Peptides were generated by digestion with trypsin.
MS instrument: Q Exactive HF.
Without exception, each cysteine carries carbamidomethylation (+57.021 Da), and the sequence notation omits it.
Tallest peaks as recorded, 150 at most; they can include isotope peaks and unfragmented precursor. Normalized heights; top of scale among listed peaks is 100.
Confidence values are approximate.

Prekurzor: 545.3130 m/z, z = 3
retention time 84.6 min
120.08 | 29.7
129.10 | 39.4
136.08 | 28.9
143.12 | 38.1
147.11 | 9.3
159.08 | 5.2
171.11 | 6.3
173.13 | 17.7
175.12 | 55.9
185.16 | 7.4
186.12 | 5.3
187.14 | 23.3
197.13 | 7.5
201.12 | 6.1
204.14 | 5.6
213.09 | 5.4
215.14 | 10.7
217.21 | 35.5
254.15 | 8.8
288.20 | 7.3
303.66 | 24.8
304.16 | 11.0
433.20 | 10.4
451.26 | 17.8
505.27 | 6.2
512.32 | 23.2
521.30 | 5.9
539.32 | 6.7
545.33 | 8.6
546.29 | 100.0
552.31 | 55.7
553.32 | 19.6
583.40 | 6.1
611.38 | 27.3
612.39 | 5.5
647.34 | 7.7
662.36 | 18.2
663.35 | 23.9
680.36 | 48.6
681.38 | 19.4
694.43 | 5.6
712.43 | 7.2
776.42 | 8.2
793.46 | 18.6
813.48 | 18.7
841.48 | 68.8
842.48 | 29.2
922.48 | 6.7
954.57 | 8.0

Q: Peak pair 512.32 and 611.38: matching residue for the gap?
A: The gap is 99.06, which matches valine (V), residue mass 99.07.

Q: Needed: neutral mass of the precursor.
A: 1632.917 Da, which is the difference m/z − 1.00728 multiplied by 3.

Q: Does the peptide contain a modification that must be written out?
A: The answer is no.

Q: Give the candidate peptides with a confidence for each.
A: LREIVTELQTYLR
How sure: high, 99%
Other contenders: none close

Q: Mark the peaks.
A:
- 175.12: y1
- 288.20: y2
- 451.26: y3
- 552.31: y4
- 680.36: y5
- 793.46: y6
- 512.32: b4
- 611.38: b5
- 712.43: b6
- 841.48: b7
- 954.57: b8
- 662.36: y5-H2O
- 663.35: y5-NH3
- 776.42: y6-NH3
- 694.43: b6-H2O
- 583.40: a5
- 813.48: a7
- 173.13: int VT-CO
- 201.12: int VT
- 136.08: imm Y
- 553.32: y4 13C
- 612.39: b5 13C
- 842.48: b7 13C